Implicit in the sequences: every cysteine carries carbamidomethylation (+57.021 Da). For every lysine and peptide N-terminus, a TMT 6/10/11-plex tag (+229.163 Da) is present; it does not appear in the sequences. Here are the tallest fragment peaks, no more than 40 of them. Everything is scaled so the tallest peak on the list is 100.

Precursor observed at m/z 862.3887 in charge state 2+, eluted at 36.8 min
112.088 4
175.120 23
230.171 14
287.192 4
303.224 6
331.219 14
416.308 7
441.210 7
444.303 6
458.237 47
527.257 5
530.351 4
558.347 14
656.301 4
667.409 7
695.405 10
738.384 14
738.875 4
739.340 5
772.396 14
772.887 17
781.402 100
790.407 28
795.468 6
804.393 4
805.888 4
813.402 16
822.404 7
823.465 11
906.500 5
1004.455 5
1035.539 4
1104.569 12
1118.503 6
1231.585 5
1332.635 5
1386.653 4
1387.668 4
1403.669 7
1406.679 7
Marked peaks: Imm-R-NH3 at 112.088, y1 at 175.120, cleaved tag at 230.171, a1 at 303.224, b1 at 331.219, a2 at 416.308, y4-NH3 at 441.210, b2 at 444.303, y4 at 458.237, y5-H3PO4 at 527.257, a3 at 530.351, b3 at 558.347, y6-H3PO4 at 656.301, a4 at 667.409, b4 at 695.405, a5 at 795.468, parent-H3PO4^2+ at 813.402, b5 at 823.465, b6-CH4SO at 906.500, b7-CH4SO at 1035.539
Ranking:
1. TINHQM(+15.99)ES(+79.97)PGER | 99%
Monoisotopic mass: 1722.7599 Da
Precursor mass error: +1.7 ppm
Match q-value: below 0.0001
From protein: LIM and calponin homology domains-containing protein 1 (Limch1, Q3UH68)
Protein positions: 966-977
Measured neutral mass: 1722.763 Da
Order not shown by the fragments: M6-S8, P9-E11

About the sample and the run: Sampled organism(s): Mus musculus. The sample: method: TMT labelled, phosphopeptide enrichment, LC-MS/MS. The proteins underwent trypsin digestion. Precursors were fragmented using HCD.